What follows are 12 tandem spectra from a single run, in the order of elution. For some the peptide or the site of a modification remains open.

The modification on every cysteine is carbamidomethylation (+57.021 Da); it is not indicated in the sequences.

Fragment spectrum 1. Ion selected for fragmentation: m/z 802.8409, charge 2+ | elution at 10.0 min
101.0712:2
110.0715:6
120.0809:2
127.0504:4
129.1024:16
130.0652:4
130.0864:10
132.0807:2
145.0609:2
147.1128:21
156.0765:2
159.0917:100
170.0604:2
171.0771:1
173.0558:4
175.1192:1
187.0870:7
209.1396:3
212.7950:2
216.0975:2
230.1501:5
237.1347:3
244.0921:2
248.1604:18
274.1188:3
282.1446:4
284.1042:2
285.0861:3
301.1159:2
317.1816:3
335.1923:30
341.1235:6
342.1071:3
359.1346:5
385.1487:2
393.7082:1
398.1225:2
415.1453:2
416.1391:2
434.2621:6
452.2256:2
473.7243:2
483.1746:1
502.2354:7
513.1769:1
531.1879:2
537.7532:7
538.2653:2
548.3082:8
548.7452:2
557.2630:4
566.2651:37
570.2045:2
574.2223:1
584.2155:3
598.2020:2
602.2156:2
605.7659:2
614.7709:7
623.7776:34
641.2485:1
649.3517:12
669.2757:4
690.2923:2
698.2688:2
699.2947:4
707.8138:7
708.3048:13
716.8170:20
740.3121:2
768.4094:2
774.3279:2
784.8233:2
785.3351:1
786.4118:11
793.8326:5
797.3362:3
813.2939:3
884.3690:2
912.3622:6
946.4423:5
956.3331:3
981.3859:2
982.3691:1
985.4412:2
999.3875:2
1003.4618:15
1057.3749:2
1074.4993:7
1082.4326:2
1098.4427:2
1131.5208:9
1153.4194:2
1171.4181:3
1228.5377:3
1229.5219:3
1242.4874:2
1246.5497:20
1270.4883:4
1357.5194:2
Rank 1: GDWN[+0.9840]GAGCHTNVSTK
Probability: 99%
Lower-ranked matches: n/a
Bond coverage: 14 of 14
Protein match: Glutamine synthetase (GLN1, P32288)
Residues: 242-256
Fragment assignments: H immonium 110.0715, y1-H2O 129.1024, y1-NH3 130.0864, a2 145.0609, y1 147.1128, W immonium 159.0917, b2 173.0558, internal TN 216.0975, y2-H2O 230.1501, internal N[+0.9840]GA 244.0921, y2 248.1604, internal N[+0.9840]GAG 301.1159, y3-H2O 317.1816, y3 335.1923, b3-H2O 341.1235, b3 359.1346, y7 2+ 393.7082, y4 434.2621, internal HTNV 452.2256, y8 2+ 473.7243, y9 2+ 502.2354, b5-H2O 513.1769, b5 531.1879, y10 2+ 537.7532, y5 548.3082, y11-H2O 2+ 557.2630, y11 2+ 566.2651, a6 574.2223, b6-H2O 584.2155, b6 602.2156, y12-H2O 2+ 614.7709, y12 2+ 623.7776, y6 649.3517, y13-H2O 2+ 707.8138, y13-NH3 2+ 708.3048, y13 2+ 716.8170, y14 2+ 774.3279, y7 786.4118, precursor-H2O 2+ 793.8326, y8 946.4423, b9 956.3331, y9 1003.4618, b10 1057.3749, y10 1074.4993, y11 1131.5208, b11-H2O 1153.4194, b11 1171.4181, y12-H2O 1228.5377, y12-NH3 1229.5219, a12 1242.4874, y12 1246.5497, b12 1270.4883, b13 1357.5194

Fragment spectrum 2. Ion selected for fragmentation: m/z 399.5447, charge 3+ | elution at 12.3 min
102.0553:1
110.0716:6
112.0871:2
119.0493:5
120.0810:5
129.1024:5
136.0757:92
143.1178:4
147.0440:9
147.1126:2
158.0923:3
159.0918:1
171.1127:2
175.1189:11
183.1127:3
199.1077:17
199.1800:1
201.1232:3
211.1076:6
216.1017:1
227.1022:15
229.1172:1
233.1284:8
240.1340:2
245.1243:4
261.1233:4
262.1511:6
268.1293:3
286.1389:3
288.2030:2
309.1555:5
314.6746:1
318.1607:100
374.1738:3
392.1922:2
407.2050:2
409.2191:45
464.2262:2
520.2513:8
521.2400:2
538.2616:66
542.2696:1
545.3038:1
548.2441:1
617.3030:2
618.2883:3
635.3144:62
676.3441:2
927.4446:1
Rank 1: LGVGGHMQELR
Probability: 90%
Lower-ranked matches: n/a
Bond coverage: 8 of 10
Protein match: H/ACA ribonucleoprotein complex subunit CBF5 (CBF5, P33322)
Residues: 207-217
Fragment assignments: E immonium 102.0553, H immonium 110.0716, R-NH3 immonium 112.0871, a2 143.1178, y1-NH3 158.0923, b2 171.1127, y1 175.1189, y2 288.2030, y6 2+ 407.2050, y8 2+ 464.2262, y10 2+ 542.2696, y4 545.3038, y5 676.3441, y8 927.4446

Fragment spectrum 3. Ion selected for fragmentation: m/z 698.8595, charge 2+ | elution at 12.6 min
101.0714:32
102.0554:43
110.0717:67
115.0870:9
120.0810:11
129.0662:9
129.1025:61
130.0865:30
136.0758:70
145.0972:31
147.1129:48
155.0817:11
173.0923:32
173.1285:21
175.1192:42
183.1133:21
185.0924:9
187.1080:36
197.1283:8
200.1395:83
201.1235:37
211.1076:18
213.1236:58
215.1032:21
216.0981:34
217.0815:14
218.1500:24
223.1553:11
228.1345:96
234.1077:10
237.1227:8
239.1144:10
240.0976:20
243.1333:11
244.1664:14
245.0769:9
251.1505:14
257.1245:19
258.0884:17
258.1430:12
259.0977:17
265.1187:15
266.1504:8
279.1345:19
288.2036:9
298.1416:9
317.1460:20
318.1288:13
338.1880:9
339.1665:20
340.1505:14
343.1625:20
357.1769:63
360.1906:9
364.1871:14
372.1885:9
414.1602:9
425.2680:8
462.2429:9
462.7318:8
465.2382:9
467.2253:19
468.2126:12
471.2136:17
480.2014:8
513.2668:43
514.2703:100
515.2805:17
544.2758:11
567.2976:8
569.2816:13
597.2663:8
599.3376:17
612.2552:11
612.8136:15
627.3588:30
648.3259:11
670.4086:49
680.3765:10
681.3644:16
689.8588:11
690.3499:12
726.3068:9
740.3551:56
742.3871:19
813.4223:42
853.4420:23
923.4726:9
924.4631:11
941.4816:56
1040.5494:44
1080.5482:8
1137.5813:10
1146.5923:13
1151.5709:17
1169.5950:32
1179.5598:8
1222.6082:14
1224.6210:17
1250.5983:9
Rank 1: NLEVQADTTHIR
Probability: 99%
Lower-ranked matches: n/a
Bond coverage: 8 of 11
Protein match: Folic acid synthesis protein FOL1 (FOL1, P53848)
Residues: 115-126
Fragment assignments: Q immonium 101.0714, E immonium 102.0554, H immonium 110.0717, y1 175.1192, a2 200.1395, b2-NH3 211.1076, b2 228.1345, y2 288.2036, internal DTT 318.1288, b3-H2O 339.1665, b3-NH3 340.1505, b3 357.1769, y8-H2O 2+ 462.2429, y8-NH3 2+ 462.7318, y5 627.3588, precursor-H2O 2+ 689.8588, precursor-NH3 2+ 690.3499, y6 742.3871, y7 813.4223, y8-H2O 923.4726, y8-NH3 924.4631, y8 941.4816, y9 1040.5494, y10 1169.5950, b11 1222.6082

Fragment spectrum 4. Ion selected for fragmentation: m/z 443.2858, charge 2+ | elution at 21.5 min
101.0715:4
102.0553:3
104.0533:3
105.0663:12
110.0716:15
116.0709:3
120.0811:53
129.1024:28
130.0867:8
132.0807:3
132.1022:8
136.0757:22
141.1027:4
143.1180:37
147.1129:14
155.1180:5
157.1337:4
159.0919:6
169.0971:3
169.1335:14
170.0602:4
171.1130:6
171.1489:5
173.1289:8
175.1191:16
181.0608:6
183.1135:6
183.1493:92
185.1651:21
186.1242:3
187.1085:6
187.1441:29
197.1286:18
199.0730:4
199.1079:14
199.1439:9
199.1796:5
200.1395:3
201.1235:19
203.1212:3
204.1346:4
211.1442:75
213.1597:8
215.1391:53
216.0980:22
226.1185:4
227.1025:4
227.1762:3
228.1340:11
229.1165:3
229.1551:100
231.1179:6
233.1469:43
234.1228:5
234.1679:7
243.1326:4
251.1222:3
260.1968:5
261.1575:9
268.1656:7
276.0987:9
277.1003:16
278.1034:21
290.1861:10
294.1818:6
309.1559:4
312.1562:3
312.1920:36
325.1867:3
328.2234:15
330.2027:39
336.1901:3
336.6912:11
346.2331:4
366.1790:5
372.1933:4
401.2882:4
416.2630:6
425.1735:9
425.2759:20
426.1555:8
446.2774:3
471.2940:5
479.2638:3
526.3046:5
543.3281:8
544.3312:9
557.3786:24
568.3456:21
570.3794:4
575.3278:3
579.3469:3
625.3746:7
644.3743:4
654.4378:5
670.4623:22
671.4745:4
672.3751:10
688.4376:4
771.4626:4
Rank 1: no confident match

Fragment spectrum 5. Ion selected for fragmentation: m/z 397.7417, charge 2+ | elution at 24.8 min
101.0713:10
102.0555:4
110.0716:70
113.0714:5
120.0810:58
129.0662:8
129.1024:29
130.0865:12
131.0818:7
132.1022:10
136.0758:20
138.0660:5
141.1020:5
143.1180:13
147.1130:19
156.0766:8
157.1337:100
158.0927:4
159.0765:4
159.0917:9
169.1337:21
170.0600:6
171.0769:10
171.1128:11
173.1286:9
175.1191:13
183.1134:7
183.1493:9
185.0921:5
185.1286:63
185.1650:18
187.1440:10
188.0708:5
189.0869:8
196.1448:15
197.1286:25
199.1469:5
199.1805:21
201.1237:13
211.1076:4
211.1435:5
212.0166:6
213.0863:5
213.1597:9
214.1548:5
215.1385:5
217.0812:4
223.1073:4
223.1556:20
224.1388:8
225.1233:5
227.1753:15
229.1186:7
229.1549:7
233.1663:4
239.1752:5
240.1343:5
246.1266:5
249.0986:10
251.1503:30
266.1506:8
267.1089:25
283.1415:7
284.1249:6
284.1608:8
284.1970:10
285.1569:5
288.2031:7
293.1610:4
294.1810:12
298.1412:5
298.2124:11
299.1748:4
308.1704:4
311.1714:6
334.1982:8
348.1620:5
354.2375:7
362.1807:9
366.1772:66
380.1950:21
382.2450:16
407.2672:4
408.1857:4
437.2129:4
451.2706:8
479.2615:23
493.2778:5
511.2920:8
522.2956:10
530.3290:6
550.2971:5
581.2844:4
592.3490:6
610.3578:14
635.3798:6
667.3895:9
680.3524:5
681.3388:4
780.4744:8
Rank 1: ALVEHII
Probability: 60%
Lower-ranked matches: none of these - 40%
Fragment assignments: E immonium 102.0555, H immonium 110.0716, y1 132.1022, a2 157.1337, b2 185.1286, y2-H2O 227.1753, b3 284.1970, internal EHI-H2O 362.1807, internal VEH 366.1772, internal EHI 380.1950, y3 382.2450, internal LVEH 479.2615, y4-H2O 493.2778, y4 511.2920, b5 550.2971, y5-H2O 592.3490, y5 610.3578

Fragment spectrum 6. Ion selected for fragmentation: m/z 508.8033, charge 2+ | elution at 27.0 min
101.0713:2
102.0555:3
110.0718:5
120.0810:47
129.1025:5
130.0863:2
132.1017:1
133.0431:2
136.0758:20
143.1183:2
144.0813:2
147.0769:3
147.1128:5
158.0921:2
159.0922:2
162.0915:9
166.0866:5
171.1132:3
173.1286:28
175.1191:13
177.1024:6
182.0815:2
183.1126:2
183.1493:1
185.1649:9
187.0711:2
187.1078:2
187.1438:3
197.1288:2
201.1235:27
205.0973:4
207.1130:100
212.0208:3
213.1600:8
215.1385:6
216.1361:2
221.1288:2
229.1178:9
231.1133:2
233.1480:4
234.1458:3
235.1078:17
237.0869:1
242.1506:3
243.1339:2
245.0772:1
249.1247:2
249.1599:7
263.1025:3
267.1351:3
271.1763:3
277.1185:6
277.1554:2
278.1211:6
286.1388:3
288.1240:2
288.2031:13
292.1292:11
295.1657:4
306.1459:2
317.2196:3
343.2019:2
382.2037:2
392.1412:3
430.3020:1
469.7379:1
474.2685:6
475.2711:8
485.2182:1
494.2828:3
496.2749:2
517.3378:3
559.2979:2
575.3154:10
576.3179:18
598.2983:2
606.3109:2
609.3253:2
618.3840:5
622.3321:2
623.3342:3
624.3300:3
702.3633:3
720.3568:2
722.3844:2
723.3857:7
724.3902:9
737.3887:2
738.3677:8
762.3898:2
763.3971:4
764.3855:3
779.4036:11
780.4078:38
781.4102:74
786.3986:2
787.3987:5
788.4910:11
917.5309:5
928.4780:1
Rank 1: VEGLTSLGIK
Probability: 90%
Lower-ranked matches: n/a
Bond coverage: 8 of 9
Protein match: Histidine--tRNA ligase, mitochondrial (HTS1, P07263)
Residues: 195-204
Fragment assignments: E immonium 102.0555, y1-H2O 129.1025, y1-NH3 130.0863, y1 147.1128, a2 201.1235, b2 229.1178, b3 286.1388, y3 317.2196, y4 430.3020, y5 517.3378, y6 618.3840, y8 788.4910, y9 917.5309

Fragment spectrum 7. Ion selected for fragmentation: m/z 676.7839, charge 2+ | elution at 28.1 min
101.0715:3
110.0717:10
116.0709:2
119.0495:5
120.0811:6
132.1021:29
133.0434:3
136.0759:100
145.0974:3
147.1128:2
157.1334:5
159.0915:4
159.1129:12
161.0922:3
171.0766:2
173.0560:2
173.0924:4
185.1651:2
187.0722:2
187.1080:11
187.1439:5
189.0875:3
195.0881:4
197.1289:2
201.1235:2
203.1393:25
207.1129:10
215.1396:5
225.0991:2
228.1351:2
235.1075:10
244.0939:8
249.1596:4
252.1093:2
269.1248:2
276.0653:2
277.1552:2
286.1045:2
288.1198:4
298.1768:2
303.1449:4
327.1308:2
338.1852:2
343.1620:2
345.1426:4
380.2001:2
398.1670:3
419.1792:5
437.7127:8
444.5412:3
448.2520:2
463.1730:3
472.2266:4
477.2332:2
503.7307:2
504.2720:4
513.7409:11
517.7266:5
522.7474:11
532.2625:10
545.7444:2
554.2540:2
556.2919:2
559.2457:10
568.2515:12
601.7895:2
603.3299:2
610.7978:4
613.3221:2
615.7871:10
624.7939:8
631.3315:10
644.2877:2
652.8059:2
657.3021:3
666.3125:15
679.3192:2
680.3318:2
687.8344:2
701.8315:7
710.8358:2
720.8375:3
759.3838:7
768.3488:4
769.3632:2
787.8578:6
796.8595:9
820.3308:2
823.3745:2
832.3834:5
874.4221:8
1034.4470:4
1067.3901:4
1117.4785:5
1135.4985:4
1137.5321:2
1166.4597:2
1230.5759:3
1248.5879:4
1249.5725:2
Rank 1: SVVSCDIECHF
Probability: 60%
Lower-ranked matches: none of these - 40%
Fragment assignments: H immonium 110.0717, F immonium 120.0811, C(cam) immonium 133.0434, a2 159.1129, b2 187.1080, y2 303.1449, y3 463.1730, y6 820.3308, y8 1067.3901, y9 1166.4597

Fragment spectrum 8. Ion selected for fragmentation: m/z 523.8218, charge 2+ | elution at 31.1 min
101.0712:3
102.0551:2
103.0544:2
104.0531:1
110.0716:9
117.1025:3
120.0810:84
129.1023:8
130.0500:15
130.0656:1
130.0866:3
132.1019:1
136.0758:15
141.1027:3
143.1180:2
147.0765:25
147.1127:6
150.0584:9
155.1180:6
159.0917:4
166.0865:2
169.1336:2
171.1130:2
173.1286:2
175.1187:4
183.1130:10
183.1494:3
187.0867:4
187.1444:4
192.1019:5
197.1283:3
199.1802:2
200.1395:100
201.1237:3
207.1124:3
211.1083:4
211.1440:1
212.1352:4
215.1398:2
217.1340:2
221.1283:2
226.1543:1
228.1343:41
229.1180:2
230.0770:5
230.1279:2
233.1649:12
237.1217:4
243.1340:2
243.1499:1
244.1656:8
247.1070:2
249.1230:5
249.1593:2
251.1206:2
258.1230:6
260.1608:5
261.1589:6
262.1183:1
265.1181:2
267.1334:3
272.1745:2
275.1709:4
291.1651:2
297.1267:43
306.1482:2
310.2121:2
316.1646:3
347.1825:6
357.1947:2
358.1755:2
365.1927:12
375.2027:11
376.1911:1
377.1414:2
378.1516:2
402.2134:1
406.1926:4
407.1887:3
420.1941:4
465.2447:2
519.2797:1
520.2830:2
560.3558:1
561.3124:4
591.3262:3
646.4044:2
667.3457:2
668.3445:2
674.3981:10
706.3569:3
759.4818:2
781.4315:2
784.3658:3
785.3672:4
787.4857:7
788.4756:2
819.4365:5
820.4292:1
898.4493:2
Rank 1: NIHPVIIIQ
Probability: 98%
Lower-ranked matches: n/a
Bond coverage: 6 of 8
Protein match: T-complex protein 1 subunit gamma (CCT3, P39077)
Residues: 115-123
Fragment assignments: Q immonium 101.0712, H immonium 110.0716, y1-NH3 130.0500, y1 147.0765, a2 200.1395, b2-NH3 211.1083, b2 228.1343, y2-NH3 243.1340, y2 260.1608, internal PVI 310.2121, b3-H2O 347.1825, b3 365.1927, b5 561.3124, a6 646.4044, b6 674.3981, b7 787.4857

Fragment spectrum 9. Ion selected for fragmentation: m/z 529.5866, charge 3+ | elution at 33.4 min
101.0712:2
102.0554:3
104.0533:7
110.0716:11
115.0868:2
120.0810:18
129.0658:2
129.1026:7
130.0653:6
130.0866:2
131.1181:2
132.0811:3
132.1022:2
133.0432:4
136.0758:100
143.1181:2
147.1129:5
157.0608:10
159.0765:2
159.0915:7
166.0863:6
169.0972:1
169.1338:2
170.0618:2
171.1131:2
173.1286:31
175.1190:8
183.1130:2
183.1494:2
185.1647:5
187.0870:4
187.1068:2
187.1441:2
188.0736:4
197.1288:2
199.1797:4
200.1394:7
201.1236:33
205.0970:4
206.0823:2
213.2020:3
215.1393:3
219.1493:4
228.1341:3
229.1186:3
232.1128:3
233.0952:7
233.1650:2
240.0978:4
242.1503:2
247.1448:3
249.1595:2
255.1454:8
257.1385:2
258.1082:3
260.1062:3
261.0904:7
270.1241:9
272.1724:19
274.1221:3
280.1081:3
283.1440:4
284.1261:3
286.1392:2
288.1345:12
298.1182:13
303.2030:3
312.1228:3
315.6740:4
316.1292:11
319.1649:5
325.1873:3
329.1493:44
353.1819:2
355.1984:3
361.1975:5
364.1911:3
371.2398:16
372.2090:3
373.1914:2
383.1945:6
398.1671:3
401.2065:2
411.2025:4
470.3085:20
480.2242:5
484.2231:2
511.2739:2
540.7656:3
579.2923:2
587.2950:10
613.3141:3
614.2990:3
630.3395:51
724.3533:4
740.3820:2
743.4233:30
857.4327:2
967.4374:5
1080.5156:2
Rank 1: MEVFLNEHPEWR
Probability: 90%
Lower-ranked matches: n/a
Bond coverage: 8 of 11
Protein match: Alpha,alpha-trehalose-phosphate synthase [UDP-forming] 56 kDa subunit (TPS1, Q00764)
Residues: 307-318
Fragment assignments: E immonium 102.0554, M immonium 104.0533, H immonium 110.0716, F immonium 120.0810, W immonium 159.0915, y1 175.1190, a2 233.0952, b2 261.0904, y2 361.1975, y7 2+ 484.2231, y8 2+ 540.7656, y4 587.2950, y9 2+ 614.2990, y5 724.3533, y7 967.4374, y8 1080.5156

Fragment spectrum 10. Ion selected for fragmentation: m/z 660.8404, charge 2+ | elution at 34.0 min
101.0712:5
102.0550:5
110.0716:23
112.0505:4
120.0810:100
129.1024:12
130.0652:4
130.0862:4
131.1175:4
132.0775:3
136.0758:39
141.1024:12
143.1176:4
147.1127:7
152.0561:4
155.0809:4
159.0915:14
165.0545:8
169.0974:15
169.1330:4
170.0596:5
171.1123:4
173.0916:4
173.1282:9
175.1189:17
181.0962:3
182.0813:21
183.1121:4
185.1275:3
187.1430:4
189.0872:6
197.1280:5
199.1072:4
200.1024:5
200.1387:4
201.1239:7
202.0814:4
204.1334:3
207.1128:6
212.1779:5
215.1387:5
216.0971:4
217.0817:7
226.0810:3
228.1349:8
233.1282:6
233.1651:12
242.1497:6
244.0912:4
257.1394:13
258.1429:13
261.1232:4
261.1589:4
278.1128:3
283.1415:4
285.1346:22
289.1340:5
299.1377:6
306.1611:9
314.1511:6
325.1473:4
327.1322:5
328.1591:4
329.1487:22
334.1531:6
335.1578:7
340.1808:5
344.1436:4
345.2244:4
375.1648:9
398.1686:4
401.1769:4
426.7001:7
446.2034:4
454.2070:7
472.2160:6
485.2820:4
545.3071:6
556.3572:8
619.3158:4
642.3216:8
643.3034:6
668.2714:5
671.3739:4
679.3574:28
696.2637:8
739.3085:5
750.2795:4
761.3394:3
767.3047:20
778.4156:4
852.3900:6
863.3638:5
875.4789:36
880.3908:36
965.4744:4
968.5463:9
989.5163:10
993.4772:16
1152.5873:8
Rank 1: APYNPVPPFYR
Probability: 99%
Lower-ranked matches: n/a
Bond coverage: 6 of 10
Protein match: Clustered mitochondria protein 1 (CLU1, Q03690)
Residues: 223-233
Fragment assignments: F immonium 120.0810, Y immonium 136.0758, a2 141.1024, b2 169.0974, y1 175.1189, b3-H2O 314.1511, y5 2+ 340.1808, internal PYN 375.1648, b4 446.2034, internal PYNP 472.2160, b6 642.3216, y5 679.3574, y6 778.4156, y7 875.4789, b9-H2O 965.4744, y8 989.5163, y9 1152.5873

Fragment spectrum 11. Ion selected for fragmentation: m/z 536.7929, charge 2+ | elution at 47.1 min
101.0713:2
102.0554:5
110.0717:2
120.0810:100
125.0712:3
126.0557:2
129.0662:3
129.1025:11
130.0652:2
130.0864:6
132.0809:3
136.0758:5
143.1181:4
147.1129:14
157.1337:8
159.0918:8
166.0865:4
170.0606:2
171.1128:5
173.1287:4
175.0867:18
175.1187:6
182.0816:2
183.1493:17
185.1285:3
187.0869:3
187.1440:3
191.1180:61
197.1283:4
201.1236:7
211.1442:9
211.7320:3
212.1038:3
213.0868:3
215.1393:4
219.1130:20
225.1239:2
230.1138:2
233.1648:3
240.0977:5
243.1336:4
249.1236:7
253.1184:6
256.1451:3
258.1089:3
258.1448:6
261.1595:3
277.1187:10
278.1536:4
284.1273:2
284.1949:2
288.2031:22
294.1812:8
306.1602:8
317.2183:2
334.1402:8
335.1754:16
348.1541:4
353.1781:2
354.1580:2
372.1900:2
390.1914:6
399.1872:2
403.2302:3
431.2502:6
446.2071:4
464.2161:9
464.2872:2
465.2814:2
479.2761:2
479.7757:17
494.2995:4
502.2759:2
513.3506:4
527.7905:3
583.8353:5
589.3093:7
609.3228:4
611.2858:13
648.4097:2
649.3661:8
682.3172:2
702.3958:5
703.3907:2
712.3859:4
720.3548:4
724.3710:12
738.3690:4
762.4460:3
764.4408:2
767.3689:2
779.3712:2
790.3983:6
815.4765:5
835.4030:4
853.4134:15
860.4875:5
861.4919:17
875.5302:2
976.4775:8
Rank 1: QELLWDLR
Probability: 90%
Lower-ranked matches: n/a
Bond coverage: 6 of 7
Protein match: Adenylosuccinate lyase (ADE13, Q05911)
Residues: 174-181
Fragment assignments: a1 101.0713, E immonium 102.0554, W immonium 159.0918, y1 175.1187, a2 230.1138, b2-H2O 240.0977, b2 258.1089, y2 288.2031, b3-H2O 353.1781, y3 403.2302, precursor-H2O 2+ 527.7905, y4 589.3093, y5 702.3958, b6-H2O 767.3689, y6 815.4765

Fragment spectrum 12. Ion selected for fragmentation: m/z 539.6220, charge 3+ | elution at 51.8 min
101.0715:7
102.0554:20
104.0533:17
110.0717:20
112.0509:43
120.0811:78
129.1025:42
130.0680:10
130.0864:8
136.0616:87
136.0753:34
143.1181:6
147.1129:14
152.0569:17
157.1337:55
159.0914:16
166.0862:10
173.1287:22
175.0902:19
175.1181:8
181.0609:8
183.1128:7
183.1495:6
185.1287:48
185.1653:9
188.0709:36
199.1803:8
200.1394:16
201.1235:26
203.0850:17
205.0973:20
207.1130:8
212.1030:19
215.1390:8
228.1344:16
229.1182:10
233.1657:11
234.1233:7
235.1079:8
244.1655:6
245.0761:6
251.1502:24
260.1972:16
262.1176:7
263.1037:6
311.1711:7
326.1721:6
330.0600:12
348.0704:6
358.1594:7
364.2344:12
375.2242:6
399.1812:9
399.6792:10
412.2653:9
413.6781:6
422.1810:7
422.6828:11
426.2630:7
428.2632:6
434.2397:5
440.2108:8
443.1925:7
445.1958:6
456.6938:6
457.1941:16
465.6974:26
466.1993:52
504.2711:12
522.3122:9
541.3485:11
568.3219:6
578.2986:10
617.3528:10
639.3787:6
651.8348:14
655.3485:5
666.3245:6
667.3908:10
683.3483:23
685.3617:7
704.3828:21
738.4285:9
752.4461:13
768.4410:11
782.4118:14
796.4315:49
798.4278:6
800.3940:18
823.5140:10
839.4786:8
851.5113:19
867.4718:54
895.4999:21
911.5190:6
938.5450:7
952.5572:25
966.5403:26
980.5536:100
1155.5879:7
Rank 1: LHLTGYDLSIEDLK
Probability: 90%
Lower-ranked matches: n/a
Bond coverage: 10 of 13
Protein match: Transketolase 1 (TKL1, P23254)
Residues: 78-91
Fragment assignments: E immonium 102.0554, H immonium 110.0717, y1-H2O 129.1025, y1-NH3 130.0864, Y immonium 136.0753, y1 147.1129, b2 251.1502, y2 260.1972, b3 364.2344, y3 375.2242, y4 504.2711, y5 617.3528, b6 685.3617, y6 704.3828, b7 800.3940

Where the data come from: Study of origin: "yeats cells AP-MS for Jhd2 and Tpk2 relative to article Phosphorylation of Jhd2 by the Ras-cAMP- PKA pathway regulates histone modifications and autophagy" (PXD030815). Sampled organism(s): Saccharomyces cerevisiae. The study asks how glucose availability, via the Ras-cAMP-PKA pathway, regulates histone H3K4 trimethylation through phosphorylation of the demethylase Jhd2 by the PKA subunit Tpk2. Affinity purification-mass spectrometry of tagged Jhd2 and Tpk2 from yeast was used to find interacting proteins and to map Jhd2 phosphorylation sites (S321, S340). Experimental condition: material: affinity-purified protein complexes from cell lysate; medium: YPD rich medium; time: grown to OD600 1.0; extract: anti-FLAG or IgG bead affinity purification, on-bead trypsin digest. Digested with trypsin. Fragmentation was carried out by HCD, with Q Exactive HF as the instrument.